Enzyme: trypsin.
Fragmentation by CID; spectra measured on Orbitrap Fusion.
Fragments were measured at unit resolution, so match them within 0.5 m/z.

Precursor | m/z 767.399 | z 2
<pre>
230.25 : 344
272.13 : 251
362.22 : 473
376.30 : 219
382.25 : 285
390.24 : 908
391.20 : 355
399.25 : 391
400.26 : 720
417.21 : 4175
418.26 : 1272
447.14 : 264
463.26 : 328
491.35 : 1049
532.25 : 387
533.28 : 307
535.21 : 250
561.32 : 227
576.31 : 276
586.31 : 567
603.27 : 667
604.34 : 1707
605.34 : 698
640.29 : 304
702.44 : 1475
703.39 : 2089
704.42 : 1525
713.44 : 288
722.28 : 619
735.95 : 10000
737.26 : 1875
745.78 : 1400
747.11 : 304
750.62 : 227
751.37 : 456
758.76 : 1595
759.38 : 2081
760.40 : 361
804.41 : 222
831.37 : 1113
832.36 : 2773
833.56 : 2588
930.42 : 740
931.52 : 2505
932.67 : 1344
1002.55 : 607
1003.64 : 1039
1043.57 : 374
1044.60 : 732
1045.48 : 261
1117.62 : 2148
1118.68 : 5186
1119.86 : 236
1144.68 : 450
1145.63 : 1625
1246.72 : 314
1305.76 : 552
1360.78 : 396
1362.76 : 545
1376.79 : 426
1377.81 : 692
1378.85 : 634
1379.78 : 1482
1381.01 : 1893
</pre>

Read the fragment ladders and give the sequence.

A precursor at m/z 767.399 with charge 2+ means a neutral mass of 1532.783 Da.

y series, C-terminal residue first, counted from water plus a proton (19.018):
y ion 417.21: +398.19 = a stretch that the mass alone does not identify
y ion 532.25: +115.04 = D
y ion 603.27: +71.02 = A
y ion 702.44: +99.17 = V
y ion 831.37: +128.93 = E
y ion 930.42: +99.05 = V
y ion 1043.57: +113.15 = L/I
y ion 1144.68: +101.11 = T
Delta (MH+ - last y): 389.11 = C(+57.02) with the terminal +229.16

b series (read from the N-terminus; start 1.007, a proton):
b1 390.24: +389.23 = C(+57.02) with the terminal +229.16
b2 491.35: +101.11 = T
b3 604.34: +112.99 = L/I
b4 703.39: +99.05 = V
b5 832.36: +128.97 = E
b6 931.52: +99.16 = V
b7 1002.55: +71.03 = A
b8 1117.62: +115.07 = D
Gap between the last b ion and the whole peptide (MH+, less water): 398.16 = a stretch that the mass alone does not identify

Reading, N- to C-terminus: [TMT6plex]-C[Carbamidomethyl]TLVEVAD[gap 398.19] (unresolved stretches are given as masses). I and L are not distinguished.

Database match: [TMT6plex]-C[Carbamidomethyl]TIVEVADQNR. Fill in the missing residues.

398.19 = QNR (calculated 398.203)
The whole peptide comes to 1532.782 Da, against 1532.783 measured.

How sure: 99%
Assigned peaks: 272.13: y2-NH3+ | 362.22: a1+ | 390.24: b1+ | 399.25: y3-H2O+ | 400.26: y3-NH3+ | 417.21: y3+ | 418.26: y3+ isotope | 463.26: a2+ | 491.35: b2+ | 532.25: y4+ | 576.31: a3+ | 603.27: y5+ | 604.34: b3+ | 605.34: b3+ isotope | 702.44: y6+ | 703.39: b4+ | 759.38: parent-NH3++ | 804.41: a5+ | 831.37: y7+ | 832.36: b5+ | 930.42: y8+ | 931.52: b6+ | 932.67: b6+ isotope | 1002.55: b7+ | 1043.57: y9+ | 1117.62: b8+ | 1144.68: y10+